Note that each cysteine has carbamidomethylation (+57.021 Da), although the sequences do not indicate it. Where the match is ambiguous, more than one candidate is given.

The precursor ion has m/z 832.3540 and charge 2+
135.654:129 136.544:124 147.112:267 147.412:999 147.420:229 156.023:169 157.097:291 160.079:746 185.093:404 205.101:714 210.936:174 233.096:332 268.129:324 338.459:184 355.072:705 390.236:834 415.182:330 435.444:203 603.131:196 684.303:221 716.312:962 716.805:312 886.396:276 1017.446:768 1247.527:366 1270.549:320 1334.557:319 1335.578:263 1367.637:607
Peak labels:
mz,ion
147.11,y1 +K
390.24,y4 +GSV
886.40,y8
1017.45,y9 +M
1247.53,y11 +TE
1334.56,y12 +S
716.31,y13++ +P
233.10,b2 +MT
205.10,a2
157.10,int. PS-CO
185.09,int. PS
415.18,int. PSTE
First choice: MTPSTEMM[+15.9949]FSDGSVK
P(correct): 0.98
Other candidates: none close
Modifications: oxidation on M8
Monoisotopic mass: 1662.6939 Da
Intensity explained: 50%
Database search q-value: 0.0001
Protein's organism: Trichoplusia ni
Neutral mass: 1662.693 Da

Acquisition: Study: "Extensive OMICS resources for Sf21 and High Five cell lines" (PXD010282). Organisms in this study: Spodoptera frugiperda and Trichoplusia ni. Cleavage enzyme: trypsin. Peaks come from MaxQuant's processed lists, in which most multiply charged fragments are given as 1+.